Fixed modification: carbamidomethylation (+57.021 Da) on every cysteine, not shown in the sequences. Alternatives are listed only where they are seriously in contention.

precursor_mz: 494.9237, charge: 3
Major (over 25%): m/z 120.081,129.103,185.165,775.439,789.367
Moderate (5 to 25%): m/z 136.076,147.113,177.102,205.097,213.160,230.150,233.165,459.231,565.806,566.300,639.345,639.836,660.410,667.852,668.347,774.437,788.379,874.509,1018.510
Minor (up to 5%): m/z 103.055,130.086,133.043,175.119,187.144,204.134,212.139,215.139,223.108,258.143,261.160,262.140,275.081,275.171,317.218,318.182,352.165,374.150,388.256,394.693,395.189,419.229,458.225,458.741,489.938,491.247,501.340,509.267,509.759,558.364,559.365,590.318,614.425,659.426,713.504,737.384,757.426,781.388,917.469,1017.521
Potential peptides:
1. FGFITKPAETQDK via the M+1 peak (75%)
2. FGFITKPAETQ[+0.9840]DK (5%)
3. another sequence or form (20%)
Deamidation and a 13C precursor both add about 1 Da.
Species: Saccharomyces cerevisiae | Observed mass: 1481.749 Da (M+1 peak)
Matched peaks (best match): imm. F = 120.081 | y1-18 = 129.103 | y1-17 = 130.086 | y1 = 147.113 | a2 = 177.102 | b2 = 205.097 | y2 = 262.140 | GFI internal = 318.182 | b3 = 352.165 | y7^2 = 394.693 | GFIT internal = 419.229 | y8^2 = 458.741 | y4 = 491.247 | y9^2 = 509.267 | y10^2 = 565.806 | b5 = 566.300 | y11^2 = 639.345 | y12^2 = 667.852 | y7 = 788.379 | y9 = 1017.521

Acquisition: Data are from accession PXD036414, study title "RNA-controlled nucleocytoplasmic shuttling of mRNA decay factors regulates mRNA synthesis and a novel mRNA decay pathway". Sample organism: Saccharomyces cerevisiae. Sample conditions: treatment: anti-FLAG pull-down (bait Xrn1-FLAG); extract: SDS-PAGE in-gel tryptic digest. Digestion was done with trypsin. MS/MS on Q Exactive, fragmentation by HCD.